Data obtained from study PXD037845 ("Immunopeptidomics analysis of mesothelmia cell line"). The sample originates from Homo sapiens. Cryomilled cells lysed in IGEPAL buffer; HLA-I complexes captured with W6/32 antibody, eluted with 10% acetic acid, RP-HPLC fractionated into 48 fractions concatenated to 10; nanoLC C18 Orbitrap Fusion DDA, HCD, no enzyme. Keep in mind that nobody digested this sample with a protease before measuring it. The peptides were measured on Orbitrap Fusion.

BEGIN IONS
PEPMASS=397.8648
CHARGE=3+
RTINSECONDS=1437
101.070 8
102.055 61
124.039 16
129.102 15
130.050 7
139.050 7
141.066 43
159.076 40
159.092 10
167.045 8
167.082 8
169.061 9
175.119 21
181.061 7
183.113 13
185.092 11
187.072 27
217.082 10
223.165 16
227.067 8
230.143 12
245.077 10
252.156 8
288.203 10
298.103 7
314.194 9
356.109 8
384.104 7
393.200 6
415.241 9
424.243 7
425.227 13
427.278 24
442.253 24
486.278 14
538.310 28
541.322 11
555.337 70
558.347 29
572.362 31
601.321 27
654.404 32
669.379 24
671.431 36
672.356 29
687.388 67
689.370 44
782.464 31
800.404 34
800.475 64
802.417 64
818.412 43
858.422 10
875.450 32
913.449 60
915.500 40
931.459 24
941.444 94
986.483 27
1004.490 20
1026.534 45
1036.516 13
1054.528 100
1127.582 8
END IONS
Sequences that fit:
* M[Oxidation]EDEVQRRL (0.99)
Modifications: oxidation on M1
Molecular formula: C47H82N16O18S
Theoretical neutral mass: 1190.5714 Da
Precursor mass error: +1.0 ppm
Bond coverage: 5 of 8
Source protein: Phenylalanine--tRNA ligase alpha subunit (FARSA, Q9Y285)
Marked peaks: immonium Q (101.070) | immonium E (102.055) | y2 (288.203) | y3-NH3 (427.278) | y4-NH3 (555.337) | y4 (572.362) | y5-NH3 (654.404) | y5 (671.431) | y6-H2O (782.464) | y6 (800.475) | y7 (915.500) | y8-H2O (1026.534)